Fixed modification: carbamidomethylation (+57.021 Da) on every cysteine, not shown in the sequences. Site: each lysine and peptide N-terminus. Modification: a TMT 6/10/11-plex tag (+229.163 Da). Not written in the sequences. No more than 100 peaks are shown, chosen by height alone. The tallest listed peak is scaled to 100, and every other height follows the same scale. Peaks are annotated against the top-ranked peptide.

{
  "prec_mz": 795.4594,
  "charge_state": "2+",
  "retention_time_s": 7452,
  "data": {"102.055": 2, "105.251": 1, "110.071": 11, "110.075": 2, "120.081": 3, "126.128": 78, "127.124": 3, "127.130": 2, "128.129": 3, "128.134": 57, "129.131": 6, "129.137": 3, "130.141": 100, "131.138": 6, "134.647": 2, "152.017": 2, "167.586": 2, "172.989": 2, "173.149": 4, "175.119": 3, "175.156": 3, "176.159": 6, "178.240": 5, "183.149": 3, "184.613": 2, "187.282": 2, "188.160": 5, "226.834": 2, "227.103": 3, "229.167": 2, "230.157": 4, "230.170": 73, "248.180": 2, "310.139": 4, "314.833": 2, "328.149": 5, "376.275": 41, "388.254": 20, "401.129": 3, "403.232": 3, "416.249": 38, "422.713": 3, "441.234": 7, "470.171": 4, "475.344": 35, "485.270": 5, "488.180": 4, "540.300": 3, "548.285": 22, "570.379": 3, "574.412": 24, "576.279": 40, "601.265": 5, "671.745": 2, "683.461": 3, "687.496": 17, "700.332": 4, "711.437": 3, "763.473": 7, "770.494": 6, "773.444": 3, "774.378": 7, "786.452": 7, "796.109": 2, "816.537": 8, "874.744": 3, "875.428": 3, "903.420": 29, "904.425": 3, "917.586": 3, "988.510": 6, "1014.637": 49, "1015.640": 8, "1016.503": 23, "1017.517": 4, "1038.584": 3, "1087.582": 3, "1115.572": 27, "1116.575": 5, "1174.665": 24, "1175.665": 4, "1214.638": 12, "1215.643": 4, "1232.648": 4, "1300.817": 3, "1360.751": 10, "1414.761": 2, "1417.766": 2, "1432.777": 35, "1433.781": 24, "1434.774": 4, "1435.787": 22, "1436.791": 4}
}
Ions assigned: 102.055 [Imm-E], 126.128 [reporter ion], 127.124 [reporter ion], 127.130 [reporter ion], 128.129 [reporter ion], 128.134 [reporter ion], 129.131 [reporter ion], 129.137 [reporter ion], 130.141 [reporter ion], 131.138 [reporter ion], 230.170 [tag ion], 310.139 [int. PTE-H2O], 328.149 [int. PTE], 376.275 [y1], 388.254 [a1], 416.249 [b1], 441.234 [int. PTEL], 475.344 [y2], 488.180 [int. CPTE], 540.300 [int. PTELV], 548.285 [a2], 574.412 [y3], 576.279 [b2], 687.496 [y4], 774.378 [b4], 786.452 [precursor-H2O^2], 816.537 [y5], 875.428 [a5], 903.420 [b5], 904.425 [b5 iso1], 917.586 [y6], 988.510 [a6], 1014.637 [y7], 1015.640 [y7 iso1], 1016.503 [b6], 1087.582 [a7], 1115.572 [b7], 1116.575 [b7 iso1], 1174.665 [y8], 1175.665 [y8 iso1], 1214.638 [b8], 1215.643 [b8 iso1]
Rank 1: WCPTELVVK [99%]
Elemental formula: C68[13C]8H122N14[15N]2O18S | Precursor error: -0.6 ppm | Matched intensity: 77% | Cleavages seen: 8 of 8 | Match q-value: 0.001 | Taxon: Felis catus | Precursor neutral mass: 1588.904 Da | Stretches of unproven order: none

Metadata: Taxonomy: Felis catus. Conditions of this sample: material: kidney medulla. Enzymatic digestion was performed using trypsin. The experiment used Orbitrap Fusion Lumos as its mass spectrometer.